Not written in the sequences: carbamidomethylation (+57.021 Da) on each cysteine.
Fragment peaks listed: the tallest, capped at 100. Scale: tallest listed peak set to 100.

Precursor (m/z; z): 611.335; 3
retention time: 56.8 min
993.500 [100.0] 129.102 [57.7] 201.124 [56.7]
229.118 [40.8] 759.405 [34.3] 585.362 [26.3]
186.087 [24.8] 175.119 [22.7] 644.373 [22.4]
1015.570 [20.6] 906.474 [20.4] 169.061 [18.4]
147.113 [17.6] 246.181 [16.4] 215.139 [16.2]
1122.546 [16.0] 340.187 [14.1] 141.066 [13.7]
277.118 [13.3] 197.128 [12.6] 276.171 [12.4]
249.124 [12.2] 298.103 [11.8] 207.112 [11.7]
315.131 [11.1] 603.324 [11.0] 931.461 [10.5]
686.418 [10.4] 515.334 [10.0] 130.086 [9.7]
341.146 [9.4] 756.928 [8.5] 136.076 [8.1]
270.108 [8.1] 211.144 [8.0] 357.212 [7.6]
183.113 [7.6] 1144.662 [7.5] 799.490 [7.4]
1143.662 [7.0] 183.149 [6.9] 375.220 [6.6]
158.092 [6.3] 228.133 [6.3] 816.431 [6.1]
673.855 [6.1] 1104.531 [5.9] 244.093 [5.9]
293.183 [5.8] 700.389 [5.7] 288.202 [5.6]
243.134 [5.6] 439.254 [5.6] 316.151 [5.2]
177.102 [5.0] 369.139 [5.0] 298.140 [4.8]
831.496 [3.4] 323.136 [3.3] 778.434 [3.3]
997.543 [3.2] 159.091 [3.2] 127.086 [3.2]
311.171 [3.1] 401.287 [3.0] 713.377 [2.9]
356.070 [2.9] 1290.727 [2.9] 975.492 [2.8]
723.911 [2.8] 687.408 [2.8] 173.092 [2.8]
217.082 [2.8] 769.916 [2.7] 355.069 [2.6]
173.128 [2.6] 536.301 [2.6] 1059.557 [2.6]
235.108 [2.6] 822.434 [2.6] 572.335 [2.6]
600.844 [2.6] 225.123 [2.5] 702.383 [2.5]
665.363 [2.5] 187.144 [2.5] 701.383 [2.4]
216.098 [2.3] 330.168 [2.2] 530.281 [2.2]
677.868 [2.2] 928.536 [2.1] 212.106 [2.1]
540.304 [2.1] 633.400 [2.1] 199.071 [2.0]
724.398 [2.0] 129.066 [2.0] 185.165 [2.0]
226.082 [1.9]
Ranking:
- ANEAGVFKSEITPIEVK (highly likely)
PTMs: none | Molecular formula: C82H134N20O27 | Calculated monoisotopic mass: 1830.9727 Da | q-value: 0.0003 | From protein: Mitochondrial 3-ketoacyl-coa thiolase (DPMN_008950, A0A9D4N0A8) | Species: Dreissena polymorpha | Residues whose order the peaks leave open: A1-N2, G5-V6, I11-T12, P13-I14
Annotated peaks:
y1-H2O	129.102
y5	585.362
b2	186.087
y9	1015.570
b2-NH3	169.061
y1	147.113
y2	246.181
PIE internal	340.187
b3-NH3	298.103
b3	315.131
y1-NH3	130.086
y3-H2O	357.212
y10 13C	1144.662
y7	799.490
y10	1143.662
y3	375.220
a2	158.092
AGV internal	228.133
y5++	293.183
PIEV internal	439.254
b4-NH3	369.139
y11	1290.727
y13++	723.911
y10++	572.335
SEI internal	330.168
y8	928.536
Further peaks fit a co-eluting peptide: VESFDENLIR, charge 2, m/z 611.31; its peaks: y1 175.119, b2 229.118, y2 288.202, b3 316.151, y3 401.287, y4 515.334, y5 644.373, y6 759.405, y7 906.474, y8 993.500, y9 1122.546

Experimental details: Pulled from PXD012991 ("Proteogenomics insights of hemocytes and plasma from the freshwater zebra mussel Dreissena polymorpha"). Sample: Dreissena polymorpha. Enzyme used for proteolysis: trypsin. The spectra were recorded on Q Exactive.